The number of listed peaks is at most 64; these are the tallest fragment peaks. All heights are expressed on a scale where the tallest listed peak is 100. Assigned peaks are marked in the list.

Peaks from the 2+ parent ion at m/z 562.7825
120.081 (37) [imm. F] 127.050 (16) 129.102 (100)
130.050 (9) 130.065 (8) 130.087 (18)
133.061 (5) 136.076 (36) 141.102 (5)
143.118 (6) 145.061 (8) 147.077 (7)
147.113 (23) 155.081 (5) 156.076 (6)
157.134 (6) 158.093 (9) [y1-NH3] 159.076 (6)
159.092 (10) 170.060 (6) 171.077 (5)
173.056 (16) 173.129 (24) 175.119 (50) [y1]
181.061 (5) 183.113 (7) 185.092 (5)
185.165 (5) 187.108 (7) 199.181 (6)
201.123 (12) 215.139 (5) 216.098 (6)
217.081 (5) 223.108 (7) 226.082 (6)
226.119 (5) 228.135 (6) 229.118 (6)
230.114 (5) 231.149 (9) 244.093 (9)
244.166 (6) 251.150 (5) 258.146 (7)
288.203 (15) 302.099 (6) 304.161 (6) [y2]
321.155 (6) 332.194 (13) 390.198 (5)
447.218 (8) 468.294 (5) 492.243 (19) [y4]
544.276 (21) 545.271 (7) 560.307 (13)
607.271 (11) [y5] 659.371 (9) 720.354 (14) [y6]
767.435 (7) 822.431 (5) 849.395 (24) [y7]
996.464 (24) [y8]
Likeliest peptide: KFELDTSER, probability 0.99
PTMs: none; Formula: C48H77N13O18; Matched intensity: 25%; From protein: Dolichyl-diphosphooligosaccharide--protein glycosyltransferase subunit 2 (Rpn2, Q9DBG6); Residues: 460-468; Observed mass: 1123.550 Da; Termini: one end was not made by the enzyme; Order not fixed by the main ion series: T6-S7

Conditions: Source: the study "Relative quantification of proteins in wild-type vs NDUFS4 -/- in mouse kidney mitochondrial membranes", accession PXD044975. Sample organism: Mus musculus. The sample: material: kidney mitochondrial membranes; genotype: Ndufs4 knockout (-/-); health: Leigh syndrome model; time: age 4-5 weeks. Proteins were digested with trypsin. The mass spectrometer used was Q Exactive HF, with HCD as the fragmentation method.